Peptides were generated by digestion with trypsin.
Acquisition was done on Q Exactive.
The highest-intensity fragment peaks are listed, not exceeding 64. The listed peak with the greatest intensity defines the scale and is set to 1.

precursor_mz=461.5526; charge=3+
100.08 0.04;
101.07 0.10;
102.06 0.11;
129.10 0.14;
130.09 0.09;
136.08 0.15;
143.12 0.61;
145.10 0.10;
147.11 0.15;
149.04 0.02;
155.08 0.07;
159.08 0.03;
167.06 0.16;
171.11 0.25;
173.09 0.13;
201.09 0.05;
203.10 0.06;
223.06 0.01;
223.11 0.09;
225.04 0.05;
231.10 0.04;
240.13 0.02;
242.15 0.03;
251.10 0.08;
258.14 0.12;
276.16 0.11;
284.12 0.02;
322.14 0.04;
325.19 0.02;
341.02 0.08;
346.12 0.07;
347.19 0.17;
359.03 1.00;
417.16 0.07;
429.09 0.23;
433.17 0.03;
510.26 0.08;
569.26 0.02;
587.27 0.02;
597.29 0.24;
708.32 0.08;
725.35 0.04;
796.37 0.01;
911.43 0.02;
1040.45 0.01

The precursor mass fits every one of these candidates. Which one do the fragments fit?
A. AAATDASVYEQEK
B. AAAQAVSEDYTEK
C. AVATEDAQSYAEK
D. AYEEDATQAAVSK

Which one? C, AVATEDAQSYAEK. The counts of b and y ions that match are 2 for A, 2 for B, 10 for C and 2 for D.

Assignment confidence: 99%
Ions assigned:
  143.12 a2
  171.11 b2
  597.29 y5
  347.19 y3
  136.08 immonium Y
  147.11 y1
  129.10 y1-H2O
  173.09 int AT
  258.14 y2-H2O
  276.16 y2
  102.06 immonium E
  145.10 int AT-CO
  101.07 immonium Q
  130.09 y1-NH3
  223.11 int SY-CO
  251.10 int SY
  708.32 y6-NH3
  510.26 y4
  155.08 int AT-H2O
  417.16 int ATED
  346.12 int TED
  203.10 int TE-CO
  201.09 int AE
  322.14 int SYA
  725.35 y6
  231.10 int TE
  242.15 b3
  587.27 b6
  569.26 b6-H2O
  325.19 b4-H2O
  1040.45 y9